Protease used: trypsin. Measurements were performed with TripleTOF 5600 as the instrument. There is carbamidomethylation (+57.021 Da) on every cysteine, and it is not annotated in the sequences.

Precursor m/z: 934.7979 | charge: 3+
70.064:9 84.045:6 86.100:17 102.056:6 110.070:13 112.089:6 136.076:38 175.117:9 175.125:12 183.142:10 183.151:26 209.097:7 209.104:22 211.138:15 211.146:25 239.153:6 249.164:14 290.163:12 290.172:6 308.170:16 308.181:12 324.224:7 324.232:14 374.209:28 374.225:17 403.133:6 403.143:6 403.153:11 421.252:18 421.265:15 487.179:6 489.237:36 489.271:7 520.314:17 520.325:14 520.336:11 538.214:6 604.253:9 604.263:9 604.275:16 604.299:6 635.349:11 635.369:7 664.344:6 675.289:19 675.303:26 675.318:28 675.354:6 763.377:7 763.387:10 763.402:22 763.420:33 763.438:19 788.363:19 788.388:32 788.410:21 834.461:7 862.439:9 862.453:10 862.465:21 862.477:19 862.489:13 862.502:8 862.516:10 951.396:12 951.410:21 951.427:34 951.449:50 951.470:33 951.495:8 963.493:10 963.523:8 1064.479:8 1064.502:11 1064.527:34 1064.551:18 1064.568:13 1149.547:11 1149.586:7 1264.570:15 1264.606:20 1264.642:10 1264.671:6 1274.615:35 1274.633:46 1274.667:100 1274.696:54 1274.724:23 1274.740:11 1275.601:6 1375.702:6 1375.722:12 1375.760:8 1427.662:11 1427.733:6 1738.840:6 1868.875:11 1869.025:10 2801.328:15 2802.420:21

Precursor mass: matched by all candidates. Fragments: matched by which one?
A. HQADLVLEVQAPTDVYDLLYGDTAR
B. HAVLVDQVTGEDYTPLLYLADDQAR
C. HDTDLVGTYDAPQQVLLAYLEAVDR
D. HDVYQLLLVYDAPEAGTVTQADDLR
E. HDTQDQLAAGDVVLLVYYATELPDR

Best fit: B
Count the b and y ions that match: 2 for A, 23 for B, 1 for C, 2 for D and 1 for E.

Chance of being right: 99%
Fragment matches:
* 1274.667 = y_11+
* 951.449 = y_8+
* 136.076 = imm. Y
* 489.237 = y_4+
* 1064.527 = y_9+
* 788.388 = y_7+
* 374.209 = y_3+
* 675.303 = y_6+
* 209.104 = b_2+
* 763.402 = b_7+
* 1264.606 = b_12+
* 862.477 = b_8+
* 421.252 = b_4+
* 1064.551 = b_19++
* 308.170 = b_3+
* 520.325 = b_5+
* 110.070 = imm. H
* 1375.722 = y_12+
* 290.163 = b_3-H2O+
* 1427.662 = b_13+
* 635.349 = b_6+
* 175.117 = y_1+
* 604.263 = y_5+
* 70.064 = imm. P
* 963.523 = b_9+
* 324.224 = int(PLL)
* 1149.586 = b_11+
* 1738.840 = b_16+
* 102.056 = imm. E
* 403.143 = int(TGED)
* 84.045 = imm. E-H2O